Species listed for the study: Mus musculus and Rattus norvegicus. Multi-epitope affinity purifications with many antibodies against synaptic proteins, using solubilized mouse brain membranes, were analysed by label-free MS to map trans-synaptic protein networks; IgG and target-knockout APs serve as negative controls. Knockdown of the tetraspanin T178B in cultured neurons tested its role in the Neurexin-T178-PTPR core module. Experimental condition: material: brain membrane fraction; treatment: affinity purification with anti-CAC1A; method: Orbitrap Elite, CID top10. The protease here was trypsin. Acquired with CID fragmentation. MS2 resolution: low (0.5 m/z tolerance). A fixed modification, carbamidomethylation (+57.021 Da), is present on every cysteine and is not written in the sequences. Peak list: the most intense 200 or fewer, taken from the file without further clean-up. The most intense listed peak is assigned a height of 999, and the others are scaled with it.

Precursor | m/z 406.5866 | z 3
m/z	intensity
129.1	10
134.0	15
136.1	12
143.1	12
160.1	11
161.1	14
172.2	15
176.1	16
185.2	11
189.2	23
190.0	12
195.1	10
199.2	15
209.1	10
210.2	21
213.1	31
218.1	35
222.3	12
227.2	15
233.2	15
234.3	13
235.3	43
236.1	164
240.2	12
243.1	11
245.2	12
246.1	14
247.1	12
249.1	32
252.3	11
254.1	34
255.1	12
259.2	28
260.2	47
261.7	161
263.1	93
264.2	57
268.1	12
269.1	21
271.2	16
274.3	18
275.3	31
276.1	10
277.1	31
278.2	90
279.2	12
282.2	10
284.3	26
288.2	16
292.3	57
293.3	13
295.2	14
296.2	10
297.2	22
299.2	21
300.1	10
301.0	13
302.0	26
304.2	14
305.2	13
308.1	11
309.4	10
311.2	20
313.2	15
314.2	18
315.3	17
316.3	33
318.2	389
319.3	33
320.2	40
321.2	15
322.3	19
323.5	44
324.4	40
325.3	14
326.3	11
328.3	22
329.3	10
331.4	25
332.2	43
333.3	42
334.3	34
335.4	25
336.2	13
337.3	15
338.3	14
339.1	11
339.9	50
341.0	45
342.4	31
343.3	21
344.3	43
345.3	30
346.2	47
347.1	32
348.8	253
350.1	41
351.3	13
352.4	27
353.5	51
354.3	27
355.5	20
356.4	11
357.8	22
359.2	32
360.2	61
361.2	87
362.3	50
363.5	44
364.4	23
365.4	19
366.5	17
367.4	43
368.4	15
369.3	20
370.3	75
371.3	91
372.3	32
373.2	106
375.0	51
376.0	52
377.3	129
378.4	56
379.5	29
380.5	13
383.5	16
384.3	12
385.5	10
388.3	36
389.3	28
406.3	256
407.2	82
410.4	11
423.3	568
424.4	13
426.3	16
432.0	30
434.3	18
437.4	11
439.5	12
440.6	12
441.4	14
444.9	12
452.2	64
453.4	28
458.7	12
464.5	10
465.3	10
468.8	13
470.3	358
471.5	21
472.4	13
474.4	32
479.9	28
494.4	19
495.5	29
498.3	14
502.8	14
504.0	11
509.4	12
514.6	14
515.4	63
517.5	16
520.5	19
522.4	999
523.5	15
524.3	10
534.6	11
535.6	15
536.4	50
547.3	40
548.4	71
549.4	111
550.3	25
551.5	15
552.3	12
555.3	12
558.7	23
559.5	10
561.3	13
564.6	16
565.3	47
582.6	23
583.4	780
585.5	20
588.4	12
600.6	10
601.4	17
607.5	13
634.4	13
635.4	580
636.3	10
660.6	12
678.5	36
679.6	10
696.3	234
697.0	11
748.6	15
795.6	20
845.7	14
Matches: {"TSLAPIIVYIK": "99%"}
Monoisotopic mass: 1216.7431 Da
Share of listed intensity explained: 49%
Bonds covered: 7 of 10
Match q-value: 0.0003
Precursor neutral mass: 1216.738 Da
Fragment annotation: 189.2 (b2) | 236.1 (b5++) | 260.2 (y2) | 261.7 (y4++) | 318.2 (y5++) | 348.8 (b7++) | 373.2 (b4) | 423.3 (y3) | 424.4 (y3 isotope) | 470.3 (b5) | 522.4 (y4) | 523.5 (y4 isotope) | 583.4 (b6) | 635.4 (y5) | 636.3 (y5 isotope) | 696.3 (b7)